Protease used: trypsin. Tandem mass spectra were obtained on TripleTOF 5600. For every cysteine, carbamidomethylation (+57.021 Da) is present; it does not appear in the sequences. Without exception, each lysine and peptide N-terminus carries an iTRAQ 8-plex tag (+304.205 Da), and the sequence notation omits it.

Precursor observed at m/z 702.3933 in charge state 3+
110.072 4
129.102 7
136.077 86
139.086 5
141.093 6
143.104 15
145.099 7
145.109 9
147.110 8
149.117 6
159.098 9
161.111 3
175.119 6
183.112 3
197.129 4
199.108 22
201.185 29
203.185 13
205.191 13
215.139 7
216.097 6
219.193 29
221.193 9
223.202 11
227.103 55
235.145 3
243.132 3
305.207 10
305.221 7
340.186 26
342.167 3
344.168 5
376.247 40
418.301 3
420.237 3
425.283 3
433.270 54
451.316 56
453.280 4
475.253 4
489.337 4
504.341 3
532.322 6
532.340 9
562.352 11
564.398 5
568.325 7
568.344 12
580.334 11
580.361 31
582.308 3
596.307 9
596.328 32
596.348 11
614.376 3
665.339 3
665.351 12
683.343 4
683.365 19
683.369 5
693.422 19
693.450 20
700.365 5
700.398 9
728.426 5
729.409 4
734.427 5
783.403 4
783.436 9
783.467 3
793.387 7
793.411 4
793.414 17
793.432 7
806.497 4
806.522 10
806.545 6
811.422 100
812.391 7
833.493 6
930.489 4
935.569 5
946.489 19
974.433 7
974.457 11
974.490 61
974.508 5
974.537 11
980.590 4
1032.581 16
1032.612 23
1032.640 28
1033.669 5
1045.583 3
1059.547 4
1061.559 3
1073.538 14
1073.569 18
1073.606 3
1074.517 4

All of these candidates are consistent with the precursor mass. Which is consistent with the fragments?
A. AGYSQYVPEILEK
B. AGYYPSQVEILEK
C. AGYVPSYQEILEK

AGYSQYVPEILEK, candidate A.

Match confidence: very strong
Ion assignments: 811.422 b5, 136.077 imm Y, 974.490 b6, 451.316 y1, 227.103 int(PE), 433.270 b2, 376.247 b1, 596.328 b3, 580.361 y2, 340.186 int(PEI), 1032.612 y6, 199.108 int(PE-CO), 693.450 y3, 946.489 a6, 683.365 b4, 1073.569 b7, 793.414 b5-H2O, 665.351 b4-H2O, 568.344 a3, 562.352 y2-H2O, 806.522 y4, 215.139 int(EI-CO), 216.097 int(SQ), 935.569 y5, 197.129 int(VP), 243.132 int(EI), 582.308 int(PEILE)